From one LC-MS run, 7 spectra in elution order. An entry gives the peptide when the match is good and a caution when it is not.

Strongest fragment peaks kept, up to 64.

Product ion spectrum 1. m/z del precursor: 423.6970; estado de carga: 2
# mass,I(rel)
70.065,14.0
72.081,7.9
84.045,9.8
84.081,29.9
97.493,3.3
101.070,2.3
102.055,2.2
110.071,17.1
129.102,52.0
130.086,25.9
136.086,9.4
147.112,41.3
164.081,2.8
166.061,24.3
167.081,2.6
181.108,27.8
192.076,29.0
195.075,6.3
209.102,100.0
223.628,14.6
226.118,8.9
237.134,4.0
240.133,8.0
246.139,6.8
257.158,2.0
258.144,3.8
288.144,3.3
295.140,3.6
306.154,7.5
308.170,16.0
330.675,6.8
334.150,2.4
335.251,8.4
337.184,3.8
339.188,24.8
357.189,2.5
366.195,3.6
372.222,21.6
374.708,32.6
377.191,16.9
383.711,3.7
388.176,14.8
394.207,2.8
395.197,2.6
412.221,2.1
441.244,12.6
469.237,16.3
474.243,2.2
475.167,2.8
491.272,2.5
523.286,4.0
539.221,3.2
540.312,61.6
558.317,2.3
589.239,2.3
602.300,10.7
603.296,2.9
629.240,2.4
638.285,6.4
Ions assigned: 147.112 (y1), 372.222 (y3), 539.221 (y4), 638.285 (y5), 388.176 (y6++), 209.102 (b2), 308.170 (b3), 475.167 (b4), 129.102 (y1-H2O), 130.086 (y1-NH3), 257.158 (y2-H2O), 258.144 (y2-NH3), 441.244 (y4-H3PO4), 540.312 (y5-H3PO4), 339.188 (y6-H3PO4++), 377.191 (b4-H3PO4), 474.243 (b5-H3PO4), 602.300 (b6-H3PO4), 181.108 (a2), 374.708 (precursor-H3PO4++), 226.118 (internal PQ), 237.134 (internal HV), 70.065 (immonium P), 72.081 (immonium V), 84.045 (immonium Q-NH3), 84.081 (immonium K-NH3), 101.070 (immonium Q), 110.071 (immonium H)
First choice: AHVS(ph)PQK
Confidence in the match: 99%
Share of listed intensity explained: 75%

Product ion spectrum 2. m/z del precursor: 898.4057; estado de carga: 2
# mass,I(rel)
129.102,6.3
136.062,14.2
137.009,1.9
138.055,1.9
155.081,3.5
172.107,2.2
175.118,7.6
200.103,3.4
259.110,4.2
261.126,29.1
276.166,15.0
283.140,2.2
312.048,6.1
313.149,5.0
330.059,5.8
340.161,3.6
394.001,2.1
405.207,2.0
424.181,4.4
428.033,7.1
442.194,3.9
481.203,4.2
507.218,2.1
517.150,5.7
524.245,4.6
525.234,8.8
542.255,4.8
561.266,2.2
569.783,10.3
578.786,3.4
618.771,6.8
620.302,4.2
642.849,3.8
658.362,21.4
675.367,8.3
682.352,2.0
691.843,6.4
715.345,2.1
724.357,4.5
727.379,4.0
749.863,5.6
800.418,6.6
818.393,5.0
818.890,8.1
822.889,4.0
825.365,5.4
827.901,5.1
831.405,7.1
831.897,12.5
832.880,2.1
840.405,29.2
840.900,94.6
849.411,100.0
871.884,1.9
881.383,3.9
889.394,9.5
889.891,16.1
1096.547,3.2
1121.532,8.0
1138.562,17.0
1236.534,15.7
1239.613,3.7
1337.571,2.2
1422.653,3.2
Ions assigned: 175.118 (y1), 276.166 (y2), 405.207 (y3), 658.362 (y5), 825.365 (y6), 1236.534 (y10), 618.771 (y10++), 1337.571 (y11), 200.103 (b2), 727.379 (y6-H3PO4), 1138.562 (y10-H3PO4), 569.783 (y10-H3PO4++), 1239.613 (y11-H3PO4), 620.302 (y11-H3PO4++), 749.863 (y14-H3PO4++), 340.161 (b4-H2O), 442.194 (b5-NH3), 542.255 (b6-H2O), 1422.653 (b14-H3PO4), 172.107 (a2), 849.411 (precursor-H3PO4++), 889.394 (precursor-H2O++), 889.891 (precursor-NH3++), 155.081 (internal PG), 283.140 (internal PGQ)
First choice: QASATTPGQES(ph)PRETR
Confidence in the match: 99%
Share of listed intensity explained: 45%

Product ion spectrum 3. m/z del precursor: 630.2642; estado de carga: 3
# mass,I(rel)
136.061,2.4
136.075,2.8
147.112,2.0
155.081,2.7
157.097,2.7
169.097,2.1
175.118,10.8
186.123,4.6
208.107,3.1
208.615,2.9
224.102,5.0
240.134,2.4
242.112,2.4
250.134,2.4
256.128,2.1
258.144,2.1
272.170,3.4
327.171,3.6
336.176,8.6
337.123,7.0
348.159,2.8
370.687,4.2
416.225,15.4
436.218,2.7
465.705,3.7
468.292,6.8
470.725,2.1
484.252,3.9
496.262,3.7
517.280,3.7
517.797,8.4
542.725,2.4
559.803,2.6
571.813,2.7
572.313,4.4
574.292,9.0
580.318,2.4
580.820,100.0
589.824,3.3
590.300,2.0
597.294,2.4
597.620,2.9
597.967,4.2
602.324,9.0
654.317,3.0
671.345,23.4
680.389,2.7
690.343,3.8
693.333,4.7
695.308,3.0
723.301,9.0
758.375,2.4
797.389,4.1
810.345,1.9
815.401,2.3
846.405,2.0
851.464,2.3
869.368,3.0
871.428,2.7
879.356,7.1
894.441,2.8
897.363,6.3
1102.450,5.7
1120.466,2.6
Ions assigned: 175.118 (y1), 416.225 (y4), 208.615 (y4++), 574.292 (y6), 671.345 (y7), 336.176 (y7++), 723.301 (b7), 810.345 (b8), 897.363 (b9), 250.134 (y5-H2O++), 654.317 (y7-NH3), 327.171 (y7-H2O++), 370.687 (y8-H3PO4++), 797.389 (y9-H3PO4), 894.441 (y10-H3PO4), 879.356 (b9-H2O), 1120.466 (b12-H3PO4), 695.308 (a7), 869.368 (a9), 224.102 (internal SPG-H2O), 242.112 (internal SPG), 256.128 (internal PGT), 136.075 (immonium Y)
First choice: SGDRSGYSSPGS(ph)PGTPGSR
Confidence in the match: 60%
Next best: SGDRSGYSS(ph)PGSPGTPGSR, 40%

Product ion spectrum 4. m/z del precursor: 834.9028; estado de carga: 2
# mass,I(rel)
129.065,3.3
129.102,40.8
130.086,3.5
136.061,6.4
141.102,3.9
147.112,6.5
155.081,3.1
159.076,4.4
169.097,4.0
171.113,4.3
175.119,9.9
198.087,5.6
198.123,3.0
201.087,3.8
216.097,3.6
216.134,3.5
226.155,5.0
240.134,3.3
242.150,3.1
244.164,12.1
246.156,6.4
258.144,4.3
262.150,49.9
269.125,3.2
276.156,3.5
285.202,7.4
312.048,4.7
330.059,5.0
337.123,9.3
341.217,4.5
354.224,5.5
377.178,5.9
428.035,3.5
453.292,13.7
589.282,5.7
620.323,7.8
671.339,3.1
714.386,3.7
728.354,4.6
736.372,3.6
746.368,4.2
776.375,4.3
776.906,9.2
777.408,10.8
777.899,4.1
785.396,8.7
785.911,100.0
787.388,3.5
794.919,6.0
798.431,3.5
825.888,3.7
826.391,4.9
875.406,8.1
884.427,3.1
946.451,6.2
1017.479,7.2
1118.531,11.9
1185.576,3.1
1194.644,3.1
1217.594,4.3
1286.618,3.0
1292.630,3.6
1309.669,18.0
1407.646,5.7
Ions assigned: 175.119 (y1), 262.150 (y2), 377.178 (y3), 1118.531 (y10), 1217.594 (y11), 285.202 (b2), 1292.630 (b11), 1407.646 (b12), 787.388 (y7-H2O), 1286.618 (y12-H3PO4), 354.224 (b3-H3PO4), 453.292 (b4-H3PO4), 1194.644 (b11-H3PO4), 1309.669 (b12-H3PO4), 785.911 (precursor-H3PO4++), 825.888 (precursor-H2O++), 826.391 (precursor-NH3++)
First choice: RKS(ph)VPSETVVEDSR
Confidence in the match: 90%
Share of listed intensity explained: 48%

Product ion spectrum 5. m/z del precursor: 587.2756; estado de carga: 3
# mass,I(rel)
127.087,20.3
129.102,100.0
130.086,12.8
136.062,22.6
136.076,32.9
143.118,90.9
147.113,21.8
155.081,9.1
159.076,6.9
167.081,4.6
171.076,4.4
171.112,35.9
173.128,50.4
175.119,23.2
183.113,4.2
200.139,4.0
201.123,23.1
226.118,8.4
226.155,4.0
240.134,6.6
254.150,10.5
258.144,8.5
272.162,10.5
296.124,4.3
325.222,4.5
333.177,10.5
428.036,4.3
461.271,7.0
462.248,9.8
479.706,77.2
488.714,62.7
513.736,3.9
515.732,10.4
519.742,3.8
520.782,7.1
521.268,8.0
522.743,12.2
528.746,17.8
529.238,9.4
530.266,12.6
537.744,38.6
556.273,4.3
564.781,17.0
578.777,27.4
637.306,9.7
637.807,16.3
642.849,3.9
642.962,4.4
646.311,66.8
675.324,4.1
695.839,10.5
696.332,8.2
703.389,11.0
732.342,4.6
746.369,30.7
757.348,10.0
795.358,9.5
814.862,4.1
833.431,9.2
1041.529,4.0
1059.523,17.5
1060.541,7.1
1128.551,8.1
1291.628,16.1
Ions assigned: 147.113 (y1), 333.177 (y3), 461.271 (y4), 833.431 (y7), 1059.523 (y9), 530.266 (y9++), 795.358 (y13++), 171.112 (b2), 272.162 (b3), 129.102 (y1-H2O), 130.086 (y1-NH3), 258.144 (y2-H2O), 1041.529 (y9-H2O), 521.268 (y9-H2O++), 1128.551 (y10-H3PO4), 564.781 (y10-H3PO4++), 1291.628 (y11-H3PO4), 646.311 (y11-H3PO4++), 695.839 (y12-H3PO4++), 746.369 (y13-H3PO4++), 254.150 (b3-H2O), 143.118 (a2), 173.128 (internal VT-CO), 183.113 (internal VT-H2O), 201.123 (internal VT), 136.076 (immonium Y)
First choice: AVTVYS(ph)PEDEKKGEK
Confidence in the match: 99%
Share of listed intensity explained: 56%

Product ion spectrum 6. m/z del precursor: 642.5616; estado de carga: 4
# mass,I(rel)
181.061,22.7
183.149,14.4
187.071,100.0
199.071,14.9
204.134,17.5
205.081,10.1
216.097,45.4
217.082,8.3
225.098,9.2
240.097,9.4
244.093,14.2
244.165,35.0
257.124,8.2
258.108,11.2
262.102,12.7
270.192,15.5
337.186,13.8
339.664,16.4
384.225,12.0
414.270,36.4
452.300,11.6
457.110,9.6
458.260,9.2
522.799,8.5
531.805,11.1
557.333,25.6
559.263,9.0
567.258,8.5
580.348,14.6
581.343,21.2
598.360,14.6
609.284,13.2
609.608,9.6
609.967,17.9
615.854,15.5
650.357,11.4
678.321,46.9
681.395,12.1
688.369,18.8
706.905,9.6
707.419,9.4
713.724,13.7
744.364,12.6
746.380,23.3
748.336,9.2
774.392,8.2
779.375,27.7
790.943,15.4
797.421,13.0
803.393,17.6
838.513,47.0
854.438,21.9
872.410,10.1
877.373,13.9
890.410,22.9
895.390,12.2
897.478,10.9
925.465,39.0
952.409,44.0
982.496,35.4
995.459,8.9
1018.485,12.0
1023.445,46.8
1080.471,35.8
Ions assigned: 204.134 (y2), 414.270 (y4), 838.513 (y8), 531.805 (y10++), 615.854 (y12++), 216.097 (b2), 522.799 (y10-H2O++), 650.357 (y13-H3PO4++), 706.905 (y14-H3PO4++), 790.943 (y16-H3PO4++), 199.071 (b2-NH3)
First choice: SQQQLHS(ph)PALS(ph)PAHSPAKQPLGK
Confidence in the match: 80%
Next best: SQQQLHS(ph)PALSPAHS(ph)PAKQPLGK, 5%

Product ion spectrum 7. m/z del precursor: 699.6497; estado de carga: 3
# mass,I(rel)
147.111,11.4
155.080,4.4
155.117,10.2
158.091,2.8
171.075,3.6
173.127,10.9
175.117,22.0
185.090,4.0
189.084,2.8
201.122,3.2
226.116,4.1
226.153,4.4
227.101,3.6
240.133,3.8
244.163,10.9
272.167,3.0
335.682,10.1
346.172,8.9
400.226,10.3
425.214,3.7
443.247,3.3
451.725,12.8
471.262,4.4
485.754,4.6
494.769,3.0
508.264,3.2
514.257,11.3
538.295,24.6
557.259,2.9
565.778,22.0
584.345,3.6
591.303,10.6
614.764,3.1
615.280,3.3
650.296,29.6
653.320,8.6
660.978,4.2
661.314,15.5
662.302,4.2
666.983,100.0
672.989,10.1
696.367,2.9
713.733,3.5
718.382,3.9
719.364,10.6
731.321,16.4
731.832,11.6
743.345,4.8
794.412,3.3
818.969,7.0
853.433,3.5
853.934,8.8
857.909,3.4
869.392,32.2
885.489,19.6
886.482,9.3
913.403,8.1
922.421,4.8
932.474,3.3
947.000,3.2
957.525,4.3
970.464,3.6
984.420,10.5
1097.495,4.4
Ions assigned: 175.117 (y1), 425.214 (y3), 538.295 (y4), 653.320 (y5), 869.392 (y7), 984.420 (y8), 1097.495 (y9), 514.257 (b4), 335.682 (b5++), 557.259 (b8++), 614.764 (b9++), 158.091 (y1-NH3), 743.345 (y12-H3PO4++), 451.725 (b7-H3PO4++), 508.264 (b8-H3PO4++), 565.778 (b9-H3PO4++), 731.321 (b12-H3PO4++), 666.983 (precursor-H3PO4+++)
First choice: RELDRYS(ph)LDSEDLYSR
Confidence in the match: 99%
Share of listed intensity explained: 49%

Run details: The study covers Macaca mulatta and Rattus norvegicus. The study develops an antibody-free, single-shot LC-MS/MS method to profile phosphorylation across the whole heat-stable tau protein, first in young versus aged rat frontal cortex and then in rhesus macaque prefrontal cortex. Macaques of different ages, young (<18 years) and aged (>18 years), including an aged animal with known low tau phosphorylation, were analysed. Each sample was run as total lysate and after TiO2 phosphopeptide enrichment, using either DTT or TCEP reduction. Heat-stable (boiled, high salt, beta-mercaptoethanol) brain lysate; DTT or TCEP reduction, iodoacetamide alkylation, trypsin digestion, C18 desalting; total or TiO2-enriched phosphopeptides; nanoAcquity C18 140 min gradient, Q Exactive Plus, top-20 DDA HCD. The sample: material: dorsolateral prefrontal cortex; time: 25.3 years of age; age group: aged; extract: heat-stable fraction, TiO2 phosphopeptide enrichment. Digestion of the proteins employed trypsin.